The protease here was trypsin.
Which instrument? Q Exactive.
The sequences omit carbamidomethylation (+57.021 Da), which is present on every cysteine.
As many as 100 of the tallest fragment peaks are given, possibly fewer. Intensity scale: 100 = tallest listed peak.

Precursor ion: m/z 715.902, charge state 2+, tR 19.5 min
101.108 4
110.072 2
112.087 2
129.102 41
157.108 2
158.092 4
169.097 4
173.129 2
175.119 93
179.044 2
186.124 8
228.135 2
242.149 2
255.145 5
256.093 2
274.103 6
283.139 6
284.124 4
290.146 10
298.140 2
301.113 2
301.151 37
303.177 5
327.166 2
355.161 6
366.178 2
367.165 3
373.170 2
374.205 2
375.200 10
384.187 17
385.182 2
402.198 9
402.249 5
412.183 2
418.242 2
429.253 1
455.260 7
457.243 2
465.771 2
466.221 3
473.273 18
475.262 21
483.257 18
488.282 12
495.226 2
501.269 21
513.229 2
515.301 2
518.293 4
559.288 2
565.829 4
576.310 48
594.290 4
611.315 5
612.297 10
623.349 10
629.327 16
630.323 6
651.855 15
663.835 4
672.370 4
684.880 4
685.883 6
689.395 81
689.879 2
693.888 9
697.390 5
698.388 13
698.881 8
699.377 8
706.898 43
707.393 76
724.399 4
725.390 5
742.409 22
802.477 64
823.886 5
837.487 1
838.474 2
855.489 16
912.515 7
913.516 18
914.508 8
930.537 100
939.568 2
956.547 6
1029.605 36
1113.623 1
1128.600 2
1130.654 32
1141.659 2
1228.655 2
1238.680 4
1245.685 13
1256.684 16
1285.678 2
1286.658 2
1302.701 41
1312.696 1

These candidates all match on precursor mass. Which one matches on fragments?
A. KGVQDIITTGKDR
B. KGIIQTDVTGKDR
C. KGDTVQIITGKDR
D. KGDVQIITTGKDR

The peptide is KGDTVQIITGKDR (C). Per candidate, the matched b and y ions number 14 for A, 14 for B, 26 for C and 17 for D.

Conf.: 99%
Identified fragments: a1 at 101.108; imm R-NH3 at 112.087; y1-H2O at 157.108; y1-NH3 at 158.092; b2-NH3 at 169.097; y1 at 175.119; b2 at 186.124; int VQ at 228.135; int QI at 242.149; int GDT-H2O at 256.093; int GDT at 274.103; b3-H2O at 283.139; b3-NH3 at 284.124; y2 at 290.146; b3 at 301.151; int GDTV at 373.170; a4 at 374.205; b4-H2O at 384.187; b4 at 402.198; y3 at 418.242; y8^2 at 465.771; a5 at 473.273; y4 at 475.262; b5-H2O at 483.257; b5 at 501.269; y5-NH3 at 559.288; y10^2 at 565.829; y5 at 576.310; b6-H2O at 611.315; b6-NH3 at 612.297; y11^2 at 623.349; b6 at 629.327; y12^2 at 651.855; y6-NH3 at 672.370; y6 at 689.395; prec-H2O^2 at 706.898; prec-NH3^2 at 707.393; b7-H2O at 724.399; b7-NH3 at 725.390; b7 at 742.409; y7 at 802.477; b8-H2O at 837.487; b8-NH3 at 838.474; b8 at 855.489; y8-NH3 at 913.516; y8 at 930.537; b9 at 956.547; y9 at 1029.605; y10-NH3 at 1113.623; y10 at 1130.654; b11 at 1141.659; y11-NH3 at 1228.655; b12-H2O at 1238.680; y11 at 1245.685; b12 at 1256.684; y12-NH3 at 1285.678; y12 at 1302.701